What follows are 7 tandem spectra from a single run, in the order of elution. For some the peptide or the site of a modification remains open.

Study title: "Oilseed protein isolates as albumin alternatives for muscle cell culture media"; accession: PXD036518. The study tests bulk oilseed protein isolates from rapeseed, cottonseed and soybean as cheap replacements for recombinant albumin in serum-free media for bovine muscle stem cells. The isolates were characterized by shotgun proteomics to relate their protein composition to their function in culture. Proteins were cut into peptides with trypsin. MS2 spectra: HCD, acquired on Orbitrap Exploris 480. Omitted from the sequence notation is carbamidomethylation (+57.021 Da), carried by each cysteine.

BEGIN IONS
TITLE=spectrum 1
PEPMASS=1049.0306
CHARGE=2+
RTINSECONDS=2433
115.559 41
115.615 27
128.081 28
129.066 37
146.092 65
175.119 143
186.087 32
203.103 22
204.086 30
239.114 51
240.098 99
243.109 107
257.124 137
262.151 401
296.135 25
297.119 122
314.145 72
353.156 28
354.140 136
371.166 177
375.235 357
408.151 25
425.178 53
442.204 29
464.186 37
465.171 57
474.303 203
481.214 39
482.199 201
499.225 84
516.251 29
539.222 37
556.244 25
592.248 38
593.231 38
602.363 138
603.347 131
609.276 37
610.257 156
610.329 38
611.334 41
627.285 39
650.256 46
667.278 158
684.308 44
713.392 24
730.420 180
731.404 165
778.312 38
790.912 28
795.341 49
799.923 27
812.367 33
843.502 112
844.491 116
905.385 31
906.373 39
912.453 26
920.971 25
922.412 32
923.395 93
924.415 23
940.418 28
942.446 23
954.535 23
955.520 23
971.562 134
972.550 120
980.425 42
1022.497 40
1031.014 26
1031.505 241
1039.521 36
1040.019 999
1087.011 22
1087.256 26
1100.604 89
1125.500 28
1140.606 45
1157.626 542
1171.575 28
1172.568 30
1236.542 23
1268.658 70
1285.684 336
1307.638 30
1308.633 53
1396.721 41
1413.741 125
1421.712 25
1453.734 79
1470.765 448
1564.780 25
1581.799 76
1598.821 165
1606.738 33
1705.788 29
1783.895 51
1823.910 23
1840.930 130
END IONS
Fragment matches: y1 at 175.119 | y2 at 262.151 | y3 at 375.235 | y4 at 474.303 | y5 at 602.363 | y6 at 731.404 | y7 at 844.491 | y8 at 972.550 | y9 at 1100.604 | y10 at 1157.626 | y11 at 1285.684 | y12 at 1413.741 | y13 at 1470.765 | y14 at 1598.821 | y14^2+ at 799.923 | y16 at 1783.895 | y17 at 1840.930 | y17^2+ at 920.971 | b2 at 257.124 | b3 at 314.145 | b4 at 371.166 | b5 at 499.225 | b6 at 627.285 | b7 at 684.308 | b8 at 812.367 | b9 at 940.418 | b11 at 1125.500 | y6-H2O at 713.392 | y8-H2O at 954.535 | y8-NH3 at 955.520 | y10-NH3 at 1140.606 | y11-NH3 at 1268.658 | y12-NH3 at 1396.721 | y13-NH3 at 1453.734 | y14-NH3 at 1581.799 | y14-H2O^2+ at 790.912 | y17-NH3 at 1823.910 | y17-NH3^2+ at 912.453 | b2-H2O at 239.114 | b2-NH3 at 240.098 | b3-H2O at 296.135 | b3-NH3 at 297.119 | b4-H2O at 353.156 | b4-NH3 at 354.140 | b5-H2O at 481.214 | b5-NH3 at 482.199 | b6-H2O at 609.276 | b6-NH3 at 610.257 | b7-NH3 at 667.278 | b8-NH3 at 795.341 | b9-H2O at 922.412 | b9-NH3 at 923.395 | b10-NH3 at 980.425 | b12-NH3 at 1236.542 | b16-NH3 at 1705.788 | parent-H2O^2+ at 1040.019 | int QG at 186.087 | int QGG at 243.109 | int QQGQ at 442.204
ID: QQGGQQGQQGQQLQ[Deamidated]QVISR
ID confidence: 40%
Other possibilities: QQGGQQGQQGQQ[Deamidated]LQQVISR [30%]; QQGGQQGQQGQQLQQ[Deamidated]VISR [25%]
Observed mass: 2096.047 Da

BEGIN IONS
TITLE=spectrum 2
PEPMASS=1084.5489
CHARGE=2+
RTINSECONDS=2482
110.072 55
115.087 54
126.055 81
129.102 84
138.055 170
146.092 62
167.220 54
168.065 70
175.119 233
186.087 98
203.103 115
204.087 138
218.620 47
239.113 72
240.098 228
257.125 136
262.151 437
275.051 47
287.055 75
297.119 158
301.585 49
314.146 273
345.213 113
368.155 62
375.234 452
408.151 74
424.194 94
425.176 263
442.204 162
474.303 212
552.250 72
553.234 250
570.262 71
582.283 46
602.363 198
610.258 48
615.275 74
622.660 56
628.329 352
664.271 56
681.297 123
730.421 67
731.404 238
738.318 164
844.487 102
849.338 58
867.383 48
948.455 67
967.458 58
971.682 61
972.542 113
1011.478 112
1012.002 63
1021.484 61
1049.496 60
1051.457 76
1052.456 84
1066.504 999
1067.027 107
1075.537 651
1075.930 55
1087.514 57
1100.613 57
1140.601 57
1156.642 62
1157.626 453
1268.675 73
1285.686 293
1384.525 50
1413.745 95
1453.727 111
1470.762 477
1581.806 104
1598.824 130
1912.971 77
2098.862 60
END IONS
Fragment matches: y1 at 175.119 | y2 at 262.151 | y3 at 375.234 | y4 at 474.303 | y5 at 602.363 | y6 at 731.404 | y7 at 844.487 | y8 at 972.542 | y9 at 1100.613 | y10 at 1157.626 | y11 at 1285.686 | y12 at 1413.745 | y13 at 1470.762 | y14 at 1598.824 | b2 at 257.125 | b3 at 314.146 | b4 at 442.204 | b5 at 570.262 | y10-NH3 at 1140.601 | y13-NH3 at 1453.727 | y14-NH3 at 1581.806 | y18-NH3^2+ at 1012.002 | b2-H2O at 239.113 | b2-NH3 at 240.098 | b3-NH3 at 297.119 | b4-H2O at 424.194 | b4-NH3 at 425.176 | b5-H2O at 552.250 | b5-NH3 at 553.234 | b6-NH3 at 681.297 | b7-NH3 at 738.318 | b10-NH3 at 1051.457 | parent-H2O^2+ at 1075.537 | int QG at 186.087 | b10-NH3 isotope at 1052.456
ID: QQGQQQGQQGQQLQ[Deamidated]QVISR
ID confidence: 95%
Other possibilities: n/a
Modified residues: deamidation on Q14
Elemental formula: C87H146N32O33
Precursor mass error: +4.7 ppm
Matched intensity: 62%
Backbone bonds with an ion: 17 of 18
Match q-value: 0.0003
Observed mass: 2167.083 Da

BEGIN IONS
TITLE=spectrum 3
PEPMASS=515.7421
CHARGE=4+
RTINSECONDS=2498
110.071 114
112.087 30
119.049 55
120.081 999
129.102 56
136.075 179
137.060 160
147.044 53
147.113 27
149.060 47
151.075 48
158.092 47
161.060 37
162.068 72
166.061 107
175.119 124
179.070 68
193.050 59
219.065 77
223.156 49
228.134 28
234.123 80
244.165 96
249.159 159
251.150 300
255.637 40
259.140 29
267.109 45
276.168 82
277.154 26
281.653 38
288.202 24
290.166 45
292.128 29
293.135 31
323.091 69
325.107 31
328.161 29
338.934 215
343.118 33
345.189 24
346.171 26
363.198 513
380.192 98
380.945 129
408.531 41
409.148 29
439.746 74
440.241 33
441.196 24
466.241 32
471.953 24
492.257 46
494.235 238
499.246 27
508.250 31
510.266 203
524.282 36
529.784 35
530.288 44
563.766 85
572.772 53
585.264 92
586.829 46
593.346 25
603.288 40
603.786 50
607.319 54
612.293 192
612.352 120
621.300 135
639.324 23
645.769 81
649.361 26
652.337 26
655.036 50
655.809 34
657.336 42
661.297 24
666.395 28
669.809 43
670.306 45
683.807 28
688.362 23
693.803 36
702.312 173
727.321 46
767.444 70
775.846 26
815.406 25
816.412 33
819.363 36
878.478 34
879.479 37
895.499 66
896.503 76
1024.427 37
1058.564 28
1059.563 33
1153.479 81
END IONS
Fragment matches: y1 at 175.119 | y2 at 276.168 | y3 at 363.198 | y4 at 510.266 | y4^2+ at 255.637 | y5 at 657.336 | y8^2+ at 499.246 | y9^2+ at 563.766 | y10^2+ at 612.293 | y10^3+ at 408.531 | y11^2+ at 669.809 | y12^2+ at 727.321 | b2 at 251.150 | b3 at 380.192 | b4 at 494.235 | b5 at 607.319 | b12^2+ at 702.312 | b13^2+ at 775.846 | y1-NH3 at 158.092 | y2-NH3 at 259.140 | y3-H2O at 345.189 | y3-NH3 at 346.171 | y4-H2O at 492.257 | y5-H2O at 639.324 | y10-H2O^2+ at 603.288 | y11-NH3^2+ at 661.297 | b7-H2O at 819.363 | b12-NH3^2+ at 693.803 | a2 at 223.156 | a4 at 466.241 | int NI at 228.134 | int HE at 267.109 | int IDDP at 441.196 | H immonium at 110.071 | R-NH3 immonium at 112.087 | F immonium at 120.081 | y10-H2O^2+ isotope at 603.786 | y11^2+ isotope at 670.306
ID: LHENIDDPERS[Dehydrated]DFFSTR
ID confidence: 30%
Other possibilities: LHENIDD[Dehydrated]PERSDFFSTR [25%]; LHENIDDPERSD[Dehydrated]FFSTR [15%]; LHENIDDPE[Dehydrated]RSDFFSTR [15%]; none of these [15%]
Observed mass: 2058.939 Da

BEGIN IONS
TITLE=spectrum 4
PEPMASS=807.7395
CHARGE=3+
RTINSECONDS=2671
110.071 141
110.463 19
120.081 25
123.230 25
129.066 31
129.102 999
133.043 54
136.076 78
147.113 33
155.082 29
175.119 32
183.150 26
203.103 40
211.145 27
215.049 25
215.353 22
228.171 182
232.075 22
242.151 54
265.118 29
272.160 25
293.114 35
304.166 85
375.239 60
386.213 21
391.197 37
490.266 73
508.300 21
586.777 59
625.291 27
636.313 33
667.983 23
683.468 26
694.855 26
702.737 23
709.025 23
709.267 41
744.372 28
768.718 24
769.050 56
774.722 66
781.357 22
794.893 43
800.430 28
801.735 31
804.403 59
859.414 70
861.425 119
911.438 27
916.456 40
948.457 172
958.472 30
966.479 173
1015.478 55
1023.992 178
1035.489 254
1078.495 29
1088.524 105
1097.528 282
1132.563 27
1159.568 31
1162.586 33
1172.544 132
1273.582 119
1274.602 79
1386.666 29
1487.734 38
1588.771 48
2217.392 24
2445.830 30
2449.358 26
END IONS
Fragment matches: y1 at 175.119 | y4 at 386.213 | y6 at 636.313 | y8 at 804.403 | y9 at 861.425 | y10 at 948.457 | y11 at 1035.489 | y12 at 1172.544 | y12^2+ at 586.777 | y15 at 1487.734 | y15^2+ at 744.372 | y16 at 1588.771 | y16^2+ at 794.893 | y17^2+ at 859.414 | y19^2+ at 966.479 | y20^2+ at 1023.992 | y21^2+ at 1097.528 | y22^3+ at 774.722 | b2 at 228.171 | b3 at 375.239 | b4 at 490.266 | y20-NH3^2+ at 1015.478 | y21-H2O^2+ at 1088.524 | b2-NH3 at 211.145 | parent-H2O^3+ at 801.735 | int GP at 155.082 | int TT at 203.103 | int KFN[Deamidated] at 391.197 | H immonium at 110.071 | F immonium at 120.081 | Y immonium at 136.076
ID: VKFN[Deamidated]TIETTLTHSSGPASYGGPR
ID confidence: 99%
Other possibilities: n/a
Modified residues: deamidation on N4
Elemental formula: C106H165N29O36
Precursor mass error: -0.2 ppm
Matched intensity: 53%
Backbone bonds with an ion: 15 of 22
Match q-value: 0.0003
Observed mass: 2420.197 Da

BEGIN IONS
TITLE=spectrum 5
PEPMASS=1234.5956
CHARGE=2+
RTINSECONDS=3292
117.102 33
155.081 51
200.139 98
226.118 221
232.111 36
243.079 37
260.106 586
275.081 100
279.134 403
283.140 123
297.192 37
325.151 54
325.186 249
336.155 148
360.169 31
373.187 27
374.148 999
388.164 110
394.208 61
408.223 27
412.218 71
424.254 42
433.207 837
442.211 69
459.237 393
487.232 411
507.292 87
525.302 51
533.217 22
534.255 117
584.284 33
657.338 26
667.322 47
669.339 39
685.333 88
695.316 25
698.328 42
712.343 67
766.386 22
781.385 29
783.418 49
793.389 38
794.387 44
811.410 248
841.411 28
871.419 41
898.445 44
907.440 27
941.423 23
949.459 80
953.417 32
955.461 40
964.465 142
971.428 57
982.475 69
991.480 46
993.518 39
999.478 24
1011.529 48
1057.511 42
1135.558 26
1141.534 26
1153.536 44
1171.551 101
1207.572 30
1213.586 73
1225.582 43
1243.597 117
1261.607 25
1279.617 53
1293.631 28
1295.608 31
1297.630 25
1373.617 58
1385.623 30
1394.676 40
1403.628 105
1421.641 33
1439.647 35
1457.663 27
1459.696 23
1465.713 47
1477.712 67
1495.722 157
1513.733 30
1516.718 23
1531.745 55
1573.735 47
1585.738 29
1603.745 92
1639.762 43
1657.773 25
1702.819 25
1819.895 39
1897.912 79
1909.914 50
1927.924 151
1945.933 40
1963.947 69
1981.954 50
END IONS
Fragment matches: y2 at 279.134 | y3 at 336.155 | y4 at 433.207 | y5 at 534.255 | y10 at 1297.630 | y11 at 1457.663 | y13 at 1657.773 | y16 at 1981.954 | y16^2+ at 991.480 | b2 at 260.106 | b3 at 374.148 | b4 at 487.232 | b5 at 584.284 | b6 at 712.343 | b7 at 811.410 | b8 at 898.445 | b9 at 1011.529 | b10 at 1171.551 | y7-H2O at 907.440 | y10-H2O at 1279.617 | y11-H2O at 1439.647 | y13-H2O at 1639.762 | y16-H2O at 1963.947 | y16-H2O^2+ at 982.475 | b6-NH3 at 695.316 | b7-NH3 at 794.387 | b9-H2O at 993.518 | a2 at 232.111 | a4 at 459.237 | a7 at 783.418 | parent-H2O^2+ at 1225.582 | int PG at 155.081 | int PQ at 226.118 | int CN at 275.081 | int NIP at 325.186 | int PFQ at 373.187 | int CNI at 388.164 | int PQVS at 412.218 | int PQVSI at 525.302 | int CPFQ at 533.217 | int PQVSIC at 685.333
ID: VCNIPQVSICPFQK[Hex]TTPGPY
ID confidence: 90%
Other possibilities: n/a
Modified residues: a hexose on K14
Elemental formula: C109H170N26O35S2
Precursor mass error: +0.1 ppm
Matched intensity: 67%
Backbone bonds with an ion: 13 of 19
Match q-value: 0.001
Observed mass: 2467.177 Da

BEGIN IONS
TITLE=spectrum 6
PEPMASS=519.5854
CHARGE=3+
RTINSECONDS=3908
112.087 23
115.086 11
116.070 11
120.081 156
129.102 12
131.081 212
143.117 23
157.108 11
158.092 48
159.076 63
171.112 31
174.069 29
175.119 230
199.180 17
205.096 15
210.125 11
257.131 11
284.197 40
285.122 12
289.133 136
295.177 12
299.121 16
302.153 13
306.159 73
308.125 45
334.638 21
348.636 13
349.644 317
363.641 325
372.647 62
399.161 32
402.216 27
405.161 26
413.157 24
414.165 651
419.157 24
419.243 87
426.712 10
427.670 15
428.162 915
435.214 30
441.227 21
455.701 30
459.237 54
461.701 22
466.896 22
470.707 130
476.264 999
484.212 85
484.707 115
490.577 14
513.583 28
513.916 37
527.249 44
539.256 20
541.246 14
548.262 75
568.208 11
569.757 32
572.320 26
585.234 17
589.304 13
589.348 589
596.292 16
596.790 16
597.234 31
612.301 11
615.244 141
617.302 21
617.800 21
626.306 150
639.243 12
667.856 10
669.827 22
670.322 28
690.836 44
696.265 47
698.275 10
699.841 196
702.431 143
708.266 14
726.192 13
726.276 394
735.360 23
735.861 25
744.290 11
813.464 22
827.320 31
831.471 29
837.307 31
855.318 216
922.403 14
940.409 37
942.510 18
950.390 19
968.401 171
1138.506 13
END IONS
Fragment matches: y1 at 175.119 | y2 at 306.159 | y3 at 419.243 | y3^2+ at 210.125 | y4 at 476.264 | y5 at 589.348 | y5^2+ at 295.177 | y6 at 702.431 | y7 at 831.471 | y9^2+ at 548.262 | y11^2+ at 626.306 | y12^2+ at 699.841 | y12^3+ at 466.896 | y13^2+ at 735.360 | y13^3+ at 490.577 | b2 at 159.076 | b7 at 726.276 | b8 at 855.318 | b9 at 968.401 | b11 at 1138.506 | y1-H2O at 157.108 | y1-NH3 at 158.092 | y2-NH3 at 289.133 | y3-NH3 at 402.216 | y4-NH3 at 459.237 | y5-NH3 at 572.320 | y7-H2O at 813.464 | y9-H2O^2+ at 539.256 | y11-H2O^2+ at 617.302 | y12-H2O^2+ at 690.836 | b7-H2O at 708.266 | b8-H2O at 837.307 | b9-H2O at 950.390 | a2 at 131.081 | a8 at 827.320 | a9 at 940.409 | parent-H2O^3+ at 513.583 | int IG-CO at 143.117 | int IG at 171.112 | int FG at 205.096 | int IIG at 284.197 | int GLM at 302.153 | R-NH3 immonium at 112.087 | F immonium at 120.081 | parent-H2O^3+ isotope at 513.916 | y11-H2O^2+ isotope at 617.800 | y13^2+ isotope at 735.861
ID: SAFGVPEEIIGLMR with a calcium ion in place of two protons (+37.947 Da); the site is not settled
ID confidence: 90%
Other possibilities: n/a
Observed mass: 1555.734 Da

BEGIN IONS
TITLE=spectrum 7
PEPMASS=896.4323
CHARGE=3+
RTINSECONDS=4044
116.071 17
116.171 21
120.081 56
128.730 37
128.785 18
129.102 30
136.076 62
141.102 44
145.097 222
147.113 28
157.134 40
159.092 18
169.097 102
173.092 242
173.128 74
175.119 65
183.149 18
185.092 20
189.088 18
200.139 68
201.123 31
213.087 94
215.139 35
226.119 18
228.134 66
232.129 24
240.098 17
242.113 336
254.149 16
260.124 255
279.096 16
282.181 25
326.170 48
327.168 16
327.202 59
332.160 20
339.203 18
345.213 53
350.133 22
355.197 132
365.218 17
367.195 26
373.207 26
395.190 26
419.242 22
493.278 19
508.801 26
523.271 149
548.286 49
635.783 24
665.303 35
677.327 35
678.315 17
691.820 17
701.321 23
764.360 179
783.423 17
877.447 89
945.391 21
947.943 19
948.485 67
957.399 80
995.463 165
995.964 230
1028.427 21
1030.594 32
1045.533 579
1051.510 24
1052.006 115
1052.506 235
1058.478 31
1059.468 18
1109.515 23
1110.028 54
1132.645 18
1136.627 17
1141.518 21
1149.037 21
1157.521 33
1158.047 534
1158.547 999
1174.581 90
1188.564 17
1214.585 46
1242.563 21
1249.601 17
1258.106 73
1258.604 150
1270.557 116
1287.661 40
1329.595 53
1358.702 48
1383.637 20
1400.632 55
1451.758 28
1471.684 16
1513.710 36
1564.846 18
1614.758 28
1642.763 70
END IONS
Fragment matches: y1 at 175.119 | y3 at 419.242 | y4 at 548.286 | y5 at 677.327 | y6 at 764.360 | y7 at 877.447 | y8 at 948.485 | y9 at 1045.533 | y9^2+ at 523.271 | y10 at 1174.581 | y11 at 1287.661 | y12 at 1358.702 | y17^2+ at 995.463 | y18^2+ at 1052.006 | y19^2+ at 1109.515 | y20^2+ at 1158.047 | y21^2+ at 1214.585 | y22^2+ at 1258.106 | b2 at 173.092 | b3 at 260.124 | b4 at 373.207 | b12 at 1329.595 | b13 at 1400.632 | b14 at 1513.710 | b15 at 1642.763 | y20-H2O^2+ at 1149.037 | y22-NH3^2+ at 1249.601 | b3-H2O at 242.113 | b4-H2O at 355.197 | a2 at 145.097 | a3 at 232.129 | a4 at 345.213 | a15 at 1614.758 | int PA-CO at 141.102 | int PA at 169.097 | int SL-CO at 173.128 | int PD-CO at 185.092 | int SL at 201.123 | int PD at 213.087 | int PAI at 282.181 | int LPD at 326.170 | int PYA at 332.160 | Y immonium at 136.076 | y17^2+ isotope at 995.964 | y18^2+ isotope at 1052.506 | y20^2+ isotope at 1158.547 | y22^2+ isotope at 1258.604
ID: TASLPDLPYAYDALEPAISEEIMR with a sodium ion in place of a proton (+21.982 Da); the site is not settled
ID confidence: 90%
Other possibilities: n/a
Observed mass: 2686.275 Da